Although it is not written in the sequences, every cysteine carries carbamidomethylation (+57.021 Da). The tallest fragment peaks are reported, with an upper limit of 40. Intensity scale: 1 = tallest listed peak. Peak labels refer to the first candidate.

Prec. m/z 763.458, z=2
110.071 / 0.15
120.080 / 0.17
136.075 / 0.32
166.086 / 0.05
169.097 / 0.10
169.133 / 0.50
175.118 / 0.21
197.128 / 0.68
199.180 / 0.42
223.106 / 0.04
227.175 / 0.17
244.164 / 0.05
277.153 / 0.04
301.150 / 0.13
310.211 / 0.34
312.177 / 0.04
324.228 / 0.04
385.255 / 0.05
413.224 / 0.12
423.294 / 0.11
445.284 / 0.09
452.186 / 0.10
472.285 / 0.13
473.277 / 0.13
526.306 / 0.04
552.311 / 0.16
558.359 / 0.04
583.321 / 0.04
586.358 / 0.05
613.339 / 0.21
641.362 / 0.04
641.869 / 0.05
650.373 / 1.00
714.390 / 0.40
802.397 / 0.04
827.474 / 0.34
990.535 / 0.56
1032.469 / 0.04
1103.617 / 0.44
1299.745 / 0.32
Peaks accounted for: 175.118: y1 | 312.177: y2 | 413.224: y3 | 526.306: y4 | 613.339: y5 | 714.390: y6 | 827.474: y7 | 990.535: y8 | 1103.617: y9 | 552.311: y9^2 | 1299.745: y11 | 650.373: y11^2 | 227.175: b2 | 324.228: b3 | 423.294: b4 | 641.362: y11-H2O^2 | 199.180: a2 | 169.133: internal-PV-CO | 197.128: internal-PV | 277.153: internal-LY | 310.211: internal-IPV | 473.277: internal-PVLY | 586.358: internal-PVLYL | 110.071: H immonium | 136.075: Y immonium | 641.869: y11-H2O^2+i
Potential peptides:
1. IIPVLYLTSLTHR 0.99
Modified residues: none
Elemental formula: C72H120N18O18
Theoretical neutral mass: 1524.9028 Da
Matched intensity: 87%
Taxon: Homo sapiens
Order taken from the database: none

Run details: Material from Homo sapiens was analysed. Sample details: strain: K562; treatment: none (nuclear proteome); extract: nuclear extract, FASP digest; method: label-free, SAX fractionation; fraction: SAX pH 5. Which fragmentation method? HCD.